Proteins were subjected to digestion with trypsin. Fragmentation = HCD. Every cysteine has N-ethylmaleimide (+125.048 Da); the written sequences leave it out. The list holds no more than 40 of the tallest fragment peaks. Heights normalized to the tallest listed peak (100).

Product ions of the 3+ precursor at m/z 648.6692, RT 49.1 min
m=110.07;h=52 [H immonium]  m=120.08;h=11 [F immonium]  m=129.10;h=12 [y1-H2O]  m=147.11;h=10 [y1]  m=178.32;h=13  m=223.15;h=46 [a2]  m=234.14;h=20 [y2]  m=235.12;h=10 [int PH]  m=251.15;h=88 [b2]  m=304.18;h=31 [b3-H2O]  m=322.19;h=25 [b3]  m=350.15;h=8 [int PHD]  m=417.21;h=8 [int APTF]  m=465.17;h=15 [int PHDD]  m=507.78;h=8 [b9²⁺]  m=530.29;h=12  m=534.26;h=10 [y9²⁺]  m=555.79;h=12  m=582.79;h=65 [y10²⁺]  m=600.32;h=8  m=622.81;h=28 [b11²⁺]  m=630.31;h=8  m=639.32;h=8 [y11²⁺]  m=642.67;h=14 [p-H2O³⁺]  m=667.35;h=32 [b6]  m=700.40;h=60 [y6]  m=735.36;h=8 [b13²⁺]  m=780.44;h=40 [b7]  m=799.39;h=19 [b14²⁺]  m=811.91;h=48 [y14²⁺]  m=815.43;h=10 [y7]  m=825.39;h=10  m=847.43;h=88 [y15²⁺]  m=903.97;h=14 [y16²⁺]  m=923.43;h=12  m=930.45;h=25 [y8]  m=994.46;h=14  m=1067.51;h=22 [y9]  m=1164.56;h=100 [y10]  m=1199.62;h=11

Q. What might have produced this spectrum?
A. HLAPTFLPHDDPQQLSK [secure]

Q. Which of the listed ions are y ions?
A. y1, y2, y6, y7, y8, y9, y10, y11, y14, y15 and y16.

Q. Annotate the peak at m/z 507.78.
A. Ion: b9²⁺. m/z: 507.78. Corresponds to the first 9 residues (HLAPTFLPH), charge 2+.

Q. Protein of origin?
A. FGENESH: predicted gene_1.535 protein (FGENESH: predicted gene_1.535, A0A0K3C4U7, Rhodotorula toruloides), residues 47 to 63 (shared; other genes: 1).